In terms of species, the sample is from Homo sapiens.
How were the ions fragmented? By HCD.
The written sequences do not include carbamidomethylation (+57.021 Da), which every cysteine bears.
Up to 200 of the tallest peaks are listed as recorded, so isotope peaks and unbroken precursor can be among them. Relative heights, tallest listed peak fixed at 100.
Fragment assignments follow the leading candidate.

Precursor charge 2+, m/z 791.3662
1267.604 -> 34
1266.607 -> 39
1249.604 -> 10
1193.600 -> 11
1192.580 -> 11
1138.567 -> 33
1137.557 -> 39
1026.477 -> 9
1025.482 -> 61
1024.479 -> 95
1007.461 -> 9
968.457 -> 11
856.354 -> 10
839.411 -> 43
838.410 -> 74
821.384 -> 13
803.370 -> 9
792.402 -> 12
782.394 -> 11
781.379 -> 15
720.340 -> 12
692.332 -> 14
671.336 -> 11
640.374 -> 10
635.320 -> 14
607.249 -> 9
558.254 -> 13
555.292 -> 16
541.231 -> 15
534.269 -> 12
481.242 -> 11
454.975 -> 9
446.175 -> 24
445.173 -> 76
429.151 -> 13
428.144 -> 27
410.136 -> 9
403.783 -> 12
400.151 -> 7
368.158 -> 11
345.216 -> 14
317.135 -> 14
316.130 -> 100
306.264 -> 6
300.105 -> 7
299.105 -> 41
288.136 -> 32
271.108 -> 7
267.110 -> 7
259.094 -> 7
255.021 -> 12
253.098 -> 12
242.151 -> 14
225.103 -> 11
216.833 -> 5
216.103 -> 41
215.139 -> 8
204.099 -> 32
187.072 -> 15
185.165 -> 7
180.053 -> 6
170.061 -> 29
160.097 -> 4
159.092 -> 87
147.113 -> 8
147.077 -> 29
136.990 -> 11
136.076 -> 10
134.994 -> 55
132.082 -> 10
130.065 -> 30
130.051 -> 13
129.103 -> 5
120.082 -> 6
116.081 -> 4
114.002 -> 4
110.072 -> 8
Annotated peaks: 316.130: b2+, 1024.479: y10+, 159.092: W immonium, 445.173: b3+, 838.410: y8+, 1025.482: y10+ 13C, 839.411: y8+ 13C, 1266.607: y12+, 1137.557: y11+, 1267.604: y12+ 13C, 1138.567: y11+ 13C, 288.136: a2+, 204.099: y2+, 147.077: y1+, 446.175: b3+ 13C, 555.292: y5+, 187.072: y2-NH3+, 781.379: y7+, 317.135: b2+ 13C, 635.320: int PEHLTG, 821.384: y8-NH3+, 130.051: y1-NH3+, 558.254: b4+, 481.242: int EHLT, 1026.477: y10+ 13C2, 110.072: H immonium, 215.139: int LT, 267.110: int EH, 259.094: int EE, 160.097: W immonium 13C
Proposed sequence: WEELGEGPEHLTGQ
Estimated confidence: very strong
Calculated monoisotopic mass: 1580.7107 Da
Precursor mass error: +4.5 ppm
Share of listed intensity explained: 61%
Backbone bonds with an ion: 8 of 13
Source protein: KICSTOR complex protein ITFG2 (ITFG2, Q969R8)
Residues the ladder does not order: W1-E2, G5-E6, P8-E9, H10-T12